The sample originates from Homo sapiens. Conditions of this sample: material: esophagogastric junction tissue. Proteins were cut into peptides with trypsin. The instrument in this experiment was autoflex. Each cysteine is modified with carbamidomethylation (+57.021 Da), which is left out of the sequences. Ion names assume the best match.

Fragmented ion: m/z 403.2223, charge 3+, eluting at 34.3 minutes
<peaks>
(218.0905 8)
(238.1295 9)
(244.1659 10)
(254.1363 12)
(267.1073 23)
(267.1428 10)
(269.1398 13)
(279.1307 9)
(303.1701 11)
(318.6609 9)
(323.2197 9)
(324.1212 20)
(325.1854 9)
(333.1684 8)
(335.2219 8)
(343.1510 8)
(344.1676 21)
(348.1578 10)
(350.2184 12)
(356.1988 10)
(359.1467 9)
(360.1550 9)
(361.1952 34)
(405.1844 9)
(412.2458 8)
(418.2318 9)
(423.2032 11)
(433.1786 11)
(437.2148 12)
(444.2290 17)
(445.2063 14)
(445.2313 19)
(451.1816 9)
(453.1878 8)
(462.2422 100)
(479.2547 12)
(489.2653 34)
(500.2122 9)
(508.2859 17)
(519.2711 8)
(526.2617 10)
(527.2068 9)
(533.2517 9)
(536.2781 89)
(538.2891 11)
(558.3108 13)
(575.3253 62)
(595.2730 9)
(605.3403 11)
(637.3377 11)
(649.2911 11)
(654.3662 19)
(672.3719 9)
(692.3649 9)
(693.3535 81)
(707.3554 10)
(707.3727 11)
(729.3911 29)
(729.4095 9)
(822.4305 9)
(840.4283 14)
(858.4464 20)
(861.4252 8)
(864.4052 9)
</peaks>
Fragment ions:
267.11 → internal HE
344.17 → y2-NH3
350.22 → b3
356.20 → y6-H2O²⁺
361.20 → y2
444.23 → y3-H2O
462.24 → y3
479.25 → b4
508.29 → a5
536.28 → b5
558.31 → y4-NH3
575.33 → y4
654.37 → y5-H2O
672.37 → y5
729.41 → y6
840.43 → y7-H2O
858.45 → y7
Top hit: LVHEGPLTWR (prob. 99%)
Monoisotopic mass: 1206.6509 Da
Bond coverage: 6 of 9
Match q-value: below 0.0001
Taxon: Homo sapiens
Order not shown by the fragments: L1-H3, W9-R10